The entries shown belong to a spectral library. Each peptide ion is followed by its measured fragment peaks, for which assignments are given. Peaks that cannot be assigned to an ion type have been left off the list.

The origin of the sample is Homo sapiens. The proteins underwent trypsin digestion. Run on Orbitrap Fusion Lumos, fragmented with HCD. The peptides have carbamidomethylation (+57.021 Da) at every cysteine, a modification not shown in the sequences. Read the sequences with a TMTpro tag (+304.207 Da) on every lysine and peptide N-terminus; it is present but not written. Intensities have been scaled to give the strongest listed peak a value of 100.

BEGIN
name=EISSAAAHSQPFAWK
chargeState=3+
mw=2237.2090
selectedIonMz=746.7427
ProductMz  Height     Annotation
934.517    100        b7
110.071    96         immonium H
952.557    94         y5
451.320    89         y1
637.400    69         y2
863.479    64         b6
708.436    43         y3
571.303    42         b9-H2O++ iso1
570.802    40         b9-H2O++
434.257    39         b1
580.310    33         b9++ iso1
644.339    33         y8-NH3++
536.793    28         b8++ iso1
792.441    27         b5
579.812    25         b9++
536.292    23         b8++
855.505    20         y4
643.838    19         b10++
721.406    19         b4
316.165    15         internal PFA
634.831    14         b10-H2O++
547.341    12         b2
634.371    11         b3
1063.590   10         y6-NH3
692.364    9          b11++
END
Confidence: 99%